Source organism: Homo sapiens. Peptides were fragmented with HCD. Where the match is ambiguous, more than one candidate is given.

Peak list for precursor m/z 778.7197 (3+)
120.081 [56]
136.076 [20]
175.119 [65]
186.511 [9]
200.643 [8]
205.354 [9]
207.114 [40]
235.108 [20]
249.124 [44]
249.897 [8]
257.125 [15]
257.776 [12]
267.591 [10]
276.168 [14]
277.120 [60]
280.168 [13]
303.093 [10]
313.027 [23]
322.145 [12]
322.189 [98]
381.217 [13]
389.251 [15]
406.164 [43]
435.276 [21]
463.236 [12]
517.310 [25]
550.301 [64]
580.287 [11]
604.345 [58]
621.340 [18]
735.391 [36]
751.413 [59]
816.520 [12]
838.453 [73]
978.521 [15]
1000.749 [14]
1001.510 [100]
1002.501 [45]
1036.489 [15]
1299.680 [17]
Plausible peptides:
#1 SFSSSQGVQQPSIYSFSQITR, probability 0.99
Formula: C102H156N28O35; Matched intensity: 48%; Backbone bonds with an ion: 11 of 20; Species: Homo sapiens; Measured neutral mass: 2333.137 Da; Residues the ladder does not order: S1-F2, S4-Q10, P11-I13
Matched peaks: y8 1001.510, y7 838.453, y1 175.119, y6 751.413, y5 604.345, imm. F 120.081, a2 207.114, y4 517.310, b2 235.108, imm. Y 136.076, b10 1036.489, y3 389.251, QQ internal 257.125, y2 276.168, b3 322.145